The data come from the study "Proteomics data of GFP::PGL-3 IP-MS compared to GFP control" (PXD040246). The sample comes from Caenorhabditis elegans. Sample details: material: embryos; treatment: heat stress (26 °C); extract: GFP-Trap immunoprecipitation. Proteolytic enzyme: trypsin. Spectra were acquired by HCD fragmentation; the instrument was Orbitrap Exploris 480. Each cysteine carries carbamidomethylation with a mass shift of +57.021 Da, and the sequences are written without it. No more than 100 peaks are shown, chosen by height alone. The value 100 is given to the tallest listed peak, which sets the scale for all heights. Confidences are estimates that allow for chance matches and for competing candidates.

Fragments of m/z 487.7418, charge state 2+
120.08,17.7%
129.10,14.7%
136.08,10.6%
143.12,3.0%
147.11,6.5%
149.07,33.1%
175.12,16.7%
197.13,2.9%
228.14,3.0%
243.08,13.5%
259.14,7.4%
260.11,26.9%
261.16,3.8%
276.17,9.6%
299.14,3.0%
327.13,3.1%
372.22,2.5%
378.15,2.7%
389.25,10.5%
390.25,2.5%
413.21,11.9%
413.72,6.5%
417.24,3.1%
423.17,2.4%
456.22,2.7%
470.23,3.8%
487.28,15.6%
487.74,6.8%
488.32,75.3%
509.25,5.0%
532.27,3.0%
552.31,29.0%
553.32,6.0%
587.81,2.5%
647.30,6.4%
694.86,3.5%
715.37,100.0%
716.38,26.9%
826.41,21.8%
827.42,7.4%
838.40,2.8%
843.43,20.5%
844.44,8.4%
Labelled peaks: 175.12: y1 | 276.17: y2 | 389.25: y3 | 552.31: y4 | 715.37: y5 | 843.43: y6 | 260.11: b2 | 423.17: b3 | 259.14: y2-NH3 | 372.22: y3-NH3 | 826.41: y6-NH3 | 413.21: y6-H2O++ | 243.08: b2-NH3 | 299.14: int. YY-CO | 327.13: int. YY | 136.08: imm Y | 390.25: y3 13C | 413.72: y6-H2O++ 13C | 553.32: y4 13C | 716.38: y5 13C | 827.42: y6-NH3 13C | 844.44: y6 13C
Peptide call: MQYYLTR, very strong
Mods: none | Molecular formula: C44H67N11O12S | Calculated mass: 973.4691 Da | Precursor error: -0.1 ppm | Matched intensity: 61% | Bonds covered: 6 of 6 | Species: Caenorhabditis elegans | Measured neutral mass: 973.469 Da | Order taken from the database: none